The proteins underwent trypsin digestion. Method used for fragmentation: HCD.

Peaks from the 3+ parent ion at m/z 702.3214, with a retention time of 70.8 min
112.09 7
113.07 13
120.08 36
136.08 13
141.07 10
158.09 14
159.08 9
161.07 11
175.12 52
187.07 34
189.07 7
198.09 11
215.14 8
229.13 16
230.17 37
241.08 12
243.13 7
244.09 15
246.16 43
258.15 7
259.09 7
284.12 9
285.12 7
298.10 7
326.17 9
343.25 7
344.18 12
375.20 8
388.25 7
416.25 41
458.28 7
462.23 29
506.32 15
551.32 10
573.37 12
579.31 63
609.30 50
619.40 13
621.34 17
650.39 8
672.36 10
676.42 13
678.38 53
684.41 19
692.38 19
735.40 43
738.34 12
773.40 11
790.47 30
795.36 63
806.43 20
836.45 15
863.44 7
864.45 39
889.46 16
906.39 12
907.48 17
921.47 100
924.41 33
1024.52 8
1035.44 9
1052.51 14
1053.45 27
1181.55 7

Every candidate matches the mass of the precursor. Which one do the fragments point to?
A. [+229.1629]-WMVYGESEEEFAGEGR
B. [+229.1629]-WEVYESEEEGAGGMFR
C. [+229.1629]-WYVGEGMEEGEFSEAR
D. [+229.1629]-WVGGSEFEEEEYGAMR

[+229.1629]-WYVGEGMEEGEFSEAR, labeled C. Totals of matched b and y ions: 2 for A, 2 for B, 17 for C and 2 for D.

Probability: 99%
Peaks accounted for:
- 112.09: R-NH3 immonium
- 120.08: F immonium
- 136.08: Y immonium
- 158.09: y1-NH3
- 159.08: int(GE-CO)
- 161.07: int(GM-CO)
- 175.12: y1
- 187.07: int(GE)
- 189.07: int(GM)
- 229.13: y2-NH3
- 230.17: whole tag
- 241.08: int(EE-H2O)
- 244.09: int(GEG)
- 246.16: y2
- 259.09: int(EE)
- 375.20: y3
- 388.25: a1
- 416.25: b1
- 462.23: y4
- 551.32: a2
- 579.31: b2
- 609.30: y5
- 650.39: a3
- 678.38: b3
- 735.40: b4
- 738.34: y6
- 795.36: y7
- 836.45: a5
- 864.45: b5
- 906.39: y8-H2O
- 921.47: b6
- 924.41: y8
- 1024.52: a7
- 1035.44: y9-H2O
- 1052.51: b7
- 1053.45: y9
- 1181.55: b8